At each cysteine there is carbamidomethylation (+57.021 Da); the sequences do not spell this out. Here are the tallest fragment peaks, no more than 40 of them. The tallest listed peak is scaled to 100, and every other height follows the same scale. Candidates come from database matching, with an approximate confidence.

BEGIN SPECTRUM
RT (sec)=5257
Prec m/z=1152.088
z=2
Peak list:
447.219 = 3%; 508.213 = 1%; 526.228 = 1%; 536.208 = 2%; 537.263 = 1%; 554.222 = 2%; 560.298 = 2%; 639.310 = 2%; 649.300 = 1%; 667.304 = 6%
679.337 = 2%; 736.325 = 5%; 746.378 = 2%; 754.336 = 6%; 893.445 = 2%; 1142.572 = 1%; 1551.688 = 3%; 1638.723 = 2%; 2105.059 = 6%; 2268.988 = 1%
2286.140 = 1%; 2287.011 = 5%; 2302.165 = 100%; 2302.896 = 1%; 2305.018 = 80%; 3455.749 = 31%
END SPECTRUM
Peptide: VPVNDNNVLDAAQFAVVEFNK, tentative
Precursor neutral mass: 2302.161 Da
Identified fragments: 537.26: y4 | 639.31: b6 | 736.33: b7-NH3
Likely also present: EGFGYLSPDDTTEFWLGNEK, 2+, precursor 1153.02. Ions: 447.22: y4 | 554.22: b5 | 667.30: b6 | 746.38: y6 | 754.34: b7 | 893.45: y7 | 1551.69: y13 | 1638.72: y14

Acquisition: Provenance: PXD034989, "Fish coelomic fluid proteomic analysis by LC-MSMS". The proteins underwent trypsin digestion. The peptides were measured on timsTOF Pro.